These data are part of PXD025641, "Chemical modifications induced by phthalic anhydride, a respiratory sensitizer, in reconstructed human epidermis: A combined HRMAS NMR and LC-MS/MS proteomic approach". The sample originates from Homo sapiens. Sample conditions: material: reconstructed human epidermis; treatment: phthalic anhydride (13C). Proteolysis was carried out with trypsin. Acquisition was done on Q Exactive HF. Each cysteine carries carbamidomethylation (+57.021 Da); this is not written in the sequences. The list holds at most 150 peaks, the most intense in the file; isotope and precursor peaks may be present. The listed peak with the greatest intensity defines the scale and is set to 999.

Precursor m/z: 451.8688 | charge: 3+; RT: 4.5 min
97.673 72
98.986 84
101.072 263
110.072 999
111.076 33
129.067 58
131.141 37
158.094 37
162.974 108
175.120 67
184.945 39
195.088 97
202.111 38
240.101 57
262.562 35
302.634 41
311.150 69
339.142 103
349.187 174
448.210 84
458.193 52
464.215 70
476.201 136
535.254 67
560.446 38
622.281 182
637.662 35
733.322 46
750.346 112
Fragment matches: 175.12 -> y1; 349.19 -> y3; 464.22 -> y4; 535.25 -> y5; 622.28 -> y6; 750.35 -> y7; 195.09 -> b2; 339.14 -> b4; 476.20 -> b5; 302.63 -> b6^2; 158.09 -> y1-NH3; 733.32 -> y7-NH3; 458.19 -> b5-H2O; 311.15 -> a4; 448.21 -> a5; 101.07 -> Imm-Q; 110.07 -> Imm-H; 111.08 -> Imm-H+i
Leading candidate: HGSGHQQSADSSR
Assignment confidence: confident, 99%
Elemental formula: C51H80N22O22 | Monoisotopic mass: 1352.5818 Da | Error: +2.1 ppm | Share of listed intensity explained: 81% | Backbone bonds with an ion: 9 of 12 | Protein: Filaggrin (FLG, P20930) | Residues: 384-396 | Organism: Homo sapiens | Precursor neutral mass: 1352.585 Da | Order not shown by the fragments: H1-G2, S3-G4